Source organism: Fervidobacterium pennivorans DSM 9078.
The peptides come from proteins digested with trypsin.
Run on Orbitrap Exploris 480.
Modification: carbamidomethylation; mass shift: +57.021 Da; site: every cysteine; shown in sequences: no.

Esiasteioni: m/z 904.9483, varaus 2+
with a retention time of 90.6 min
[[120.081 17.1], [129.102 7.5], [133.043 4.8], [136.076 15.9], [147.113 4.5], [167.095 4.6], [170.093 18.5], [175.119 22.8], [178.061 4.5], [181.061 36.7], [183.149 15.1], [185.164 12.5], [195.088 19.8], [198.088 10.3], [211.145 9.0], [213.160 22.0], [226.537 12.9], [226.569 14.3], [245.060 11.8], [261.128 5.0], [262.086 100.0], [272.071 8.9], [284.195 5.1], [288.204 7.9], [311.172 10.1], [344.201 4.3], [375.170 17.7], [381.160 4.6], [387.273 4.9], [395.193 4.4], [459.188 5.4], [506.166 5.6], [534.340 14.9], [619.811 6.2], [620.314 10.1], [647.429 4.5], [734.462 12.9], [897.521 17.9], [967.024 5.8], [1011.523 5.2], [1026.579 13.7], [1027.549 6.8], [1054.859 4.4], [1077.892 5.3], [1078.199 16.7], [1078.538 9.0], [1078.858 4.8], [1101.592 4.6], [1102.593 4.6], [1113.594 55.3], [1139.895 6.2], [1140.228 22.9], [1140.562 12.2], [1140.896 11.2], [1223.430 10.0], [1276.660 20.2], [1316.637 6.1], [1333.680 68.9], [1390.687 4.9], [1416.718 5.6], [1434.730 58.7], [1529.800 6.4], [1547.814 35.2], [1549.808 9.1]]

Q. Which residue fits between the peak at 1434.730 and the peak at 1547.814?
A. Difference 113.084, in line with leucine or isoleucine (L/I) (residue mass 113.084).

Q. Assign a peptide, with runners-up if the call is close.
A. NM[Oxidation]LTGYSEYSIFVLR (prob. 0.99)

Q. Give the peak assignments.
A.
175.12,y1
288.20,y2
387.27,y3
534.34,y4
647.43,y5
734.46,y6
897.52,y7
1113.59,y9
1276.66,y10
1333.68,y11
1434.73,y12
1547.81,y13
262.09,b2
375.17,b3
1416.72,y12-H2O
1529.80,y13-H2O
198.09,b2-CH4SO
245.06,b2-NH3
311.17,b3-CH4SO
459.19,b4-NH3
185.16,int VL-CO
213.16,int VL
261.13,int M[Oxidation]L
120.08,imm F
136.08,imm Y

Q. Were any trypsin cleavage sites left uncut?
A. No missed cleavages.

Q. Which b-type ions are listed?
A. b2 and b3.